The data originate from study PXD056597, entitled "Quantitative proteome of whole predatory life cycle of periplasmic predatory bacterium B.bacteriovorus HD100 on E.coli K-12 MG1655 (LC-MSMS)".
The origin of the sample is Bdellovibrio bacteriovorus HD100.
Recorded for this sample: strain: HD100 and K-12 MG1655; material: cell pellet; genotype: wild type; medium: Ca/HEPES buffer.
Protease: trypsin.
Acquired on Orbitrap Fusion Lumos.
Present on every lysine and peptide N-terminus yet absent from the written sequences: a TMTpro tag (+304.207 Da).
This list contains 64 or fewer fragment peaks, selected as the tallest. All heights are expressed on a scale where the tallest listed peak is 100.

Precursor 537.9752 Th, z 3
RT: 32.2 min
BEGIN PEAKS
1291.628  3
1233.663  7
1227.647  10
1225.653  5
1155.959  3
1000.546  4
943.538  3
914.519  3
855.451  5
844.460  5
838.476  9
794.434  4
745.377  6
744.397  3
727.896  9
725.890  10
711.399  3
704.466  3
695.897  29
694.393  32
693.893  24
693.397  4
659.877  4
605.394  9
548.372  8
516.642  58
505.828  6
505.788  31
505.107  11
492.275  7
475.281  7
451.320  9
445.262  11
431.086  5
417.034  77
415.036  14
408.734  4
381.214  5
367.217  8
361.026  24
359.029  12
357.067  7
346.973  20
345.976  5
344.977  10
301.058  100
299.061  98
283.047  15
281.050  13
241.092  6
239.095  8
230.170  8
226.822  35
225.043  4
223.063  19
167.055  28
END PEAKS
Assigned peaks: y1 +K at 451.320 | y2 +P at 548.372 | y3 +G at 605.394 | y4 +V at 704.466 | b4(2+) at 381.214 | b4-NH3 at 744.397 | b5-CH4SO at 844.460 | b7-CH4SO at 1000.546 | prec-CH4SO(3+) at 516.642
Ranked matches:
1) RGENM(ox)VGPK	probable, 90%
Mods: oxidation on M5; Elemental formula: C56[13C]14H120N16[15N]4O20S; Precursor mass error: -1.4 ppm; Intensity explained: 12%; Backbone bonds with an ion: 5 of 8; From protein: Carbamoyl phosphate synthase small chain (carA, Q6MPJ7); Organism: Bdellovibrio bacteriovorus; Measured neutral mass: 1610.904 Da